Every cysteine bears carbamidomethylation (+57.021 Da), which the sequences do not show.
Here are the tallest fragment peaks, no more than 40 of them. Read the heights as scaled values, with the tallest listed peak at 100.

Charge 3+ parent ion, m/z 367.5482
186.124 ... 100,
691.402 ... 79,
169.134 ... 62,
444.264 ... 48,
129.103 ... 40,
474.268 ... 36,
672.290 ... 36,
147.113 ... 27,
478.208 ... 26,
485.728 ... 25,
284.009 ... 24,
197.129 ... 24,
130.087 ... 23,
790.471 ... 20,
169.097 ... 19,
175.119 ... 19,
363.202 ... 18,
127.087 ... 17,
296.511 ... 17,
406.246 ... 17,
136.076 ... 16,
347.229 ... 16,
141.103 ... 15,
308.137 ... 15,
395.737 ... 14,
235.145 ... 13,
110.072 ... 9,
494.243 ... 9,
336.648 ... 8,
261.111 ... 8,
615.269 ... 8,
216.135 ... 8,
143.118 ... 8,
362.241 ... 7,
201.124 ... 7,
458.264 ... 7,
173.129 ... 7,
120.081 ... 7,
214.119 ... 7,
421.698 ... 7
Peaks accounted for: 186.12 -> a2, 691.40 -> y6, 444.26 -> y8 2+, 129.10 -> y1-H2O, 147.11 -> y1, 130.09 -> y1-NH3, 790.47 -> y7, 296.51 -> y8 3+, 395.74 -> y7 2+, 362.24 -> y3, 458.26 -> int LESK, 214.12 -> b2
Interpretation: NVPVSLESKK, probability 0.99
Formula: C48H85N13O16
Calculated mass: 1099.6237 Da
Matched intensity: 44%
Backbone bonds with an ion: 5 of 9
Protein match: SAP domain-containing ribonucleoprotein (SARNP, P82979)
Location: 111-120
Taxon: Homo sapiens
Measured neutral mass: 1099.623 Da
Order not shown by the fragments: N1-V2, S5-E7, S8-K9

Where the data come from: The sample originates from Homo sapiens. Ions fragmented via HCD.